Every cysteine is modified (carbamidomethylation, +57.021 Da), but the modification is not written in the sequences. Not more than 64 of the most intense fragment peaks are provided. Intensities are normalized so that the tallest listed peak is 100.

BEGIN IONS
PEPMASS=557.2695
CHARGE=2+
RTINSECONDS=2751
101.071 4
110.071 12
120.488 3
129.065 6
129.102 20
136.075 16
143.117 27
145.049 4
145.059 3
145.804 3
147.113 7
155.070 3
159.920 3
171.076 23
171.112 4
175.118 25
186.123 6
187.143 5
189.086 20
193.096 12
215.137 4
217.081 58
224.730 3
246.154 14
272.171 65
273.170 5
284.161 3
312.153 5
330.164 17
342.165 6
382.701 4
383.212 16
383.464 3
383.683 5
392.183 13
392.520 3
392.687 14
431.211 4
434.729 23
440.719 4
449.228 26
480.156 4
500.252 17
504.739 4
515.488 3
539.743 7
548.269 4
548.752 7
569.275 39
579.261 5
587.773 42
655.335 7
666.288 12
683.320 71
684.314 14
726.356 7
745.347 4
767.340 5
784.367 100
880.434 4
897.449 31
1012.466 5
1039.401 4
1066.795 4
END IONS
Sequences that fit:
  TDLTNGEHAR [99%]
Modifications: none; Formula: C44H72N16O18; Mass error: +3.0 ppm; Intensity explained: 57%; Backbone bonds with an ion: 8 of 9; Source protein: Brefeldin A-inhibited guanine nucleotide-exchange protein 2 (ARFGEF2, Q9Y6D5); Protein positions: 248-257; Species: Homo sapiens; Observed mass: 1112.524 Da
Labelled peaks:
immonium H	110.07
y1	175.12
internal LT-CO	187.14
a2	189.09
internal LT	215.14
b2	217.08
y2	246.15
b3-H2O	312.15
b3	330.16
y6²⁺	342.17
y3	383.21
y7-H2O²⁺	383.68
y7²⁺	392.69
b4	431.21
y8-NH3²⁺	440.72
y8²⁺	449.23
precursor-NH3²⁺	548.75
y5	569.28
y6-NH3	666.29
y6	683.32
y7-NH3	767.34
y7	784.37
y8-NH3	880.43
y8	897.45
y9	1012.47

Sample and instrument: Taxonomy: Homo sapiens. The sample: fraction: 02. The protein sample was treated with trypsin for digestion. How were the ions fragmented? By HCD.